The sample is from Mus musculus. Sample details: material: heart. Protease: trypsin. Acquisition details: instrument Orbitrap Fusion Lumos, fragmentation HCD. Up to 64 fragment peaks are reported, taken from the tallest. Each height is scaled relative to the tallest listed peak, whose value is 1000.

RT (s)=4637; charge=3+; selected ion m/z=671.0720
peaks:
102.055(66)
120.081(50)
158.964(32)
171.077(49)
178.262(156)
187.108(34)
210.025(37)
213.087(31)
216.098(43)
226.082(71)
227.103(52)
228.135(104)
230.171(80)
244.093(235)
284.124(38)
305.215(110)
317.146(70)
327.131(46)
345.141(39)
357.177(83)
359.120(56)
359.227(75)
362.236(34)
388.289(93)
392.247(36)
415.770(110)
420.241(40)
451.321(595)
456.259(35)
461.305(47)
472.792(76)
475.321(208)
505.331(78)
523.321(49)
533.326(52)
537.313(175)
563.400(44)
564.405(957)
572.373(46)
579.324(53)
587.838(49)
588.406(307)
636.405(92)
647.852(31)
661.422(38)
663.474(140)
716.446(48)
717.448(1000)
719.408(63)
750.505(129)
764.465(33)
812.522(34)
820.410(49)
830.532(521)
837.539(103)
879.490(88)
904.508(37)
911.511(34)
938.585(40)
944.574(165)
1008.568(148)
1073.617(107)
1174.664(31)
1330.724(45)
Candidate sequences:
- [TMTpro]-GILEINETSSVLK[TMTpro] | 99%
Monoisotopic mass: 2010.1858 Da
Share of listed intensity explained: 69%
Cleavages seen: 12 of 12
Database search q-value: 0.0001
Measured neutral mass: 2010.194 Da
Residues whose order the peaks leave open: none
Peak annotations: 102.06 (imm E); 187.11 (int(SV)); 216.10 (int(NE-CO)); 226.08 (int(NE-H2O)); 228.14 (int(IN)); 244.09 (int(NE)); 305.22 (tag ion); 327.13 (int(NET-H2O)); 345.14 (int(NET)); 357.18 (int(EIN)); 362.24 (b1); 451.32 (y1); 475.32 (b2); 564.41 (y2); 588.41 (b3); 663.47 (y3); 717.45 (b4); 750.51 (y4); 812.52 (b5-H2O); 830.53 (b5); 837.54 (y5); 938.59 (y6); 944.57 (b6); 1073.62 (b7); 1174.66 (b8); 1330.72 (b10-H2O)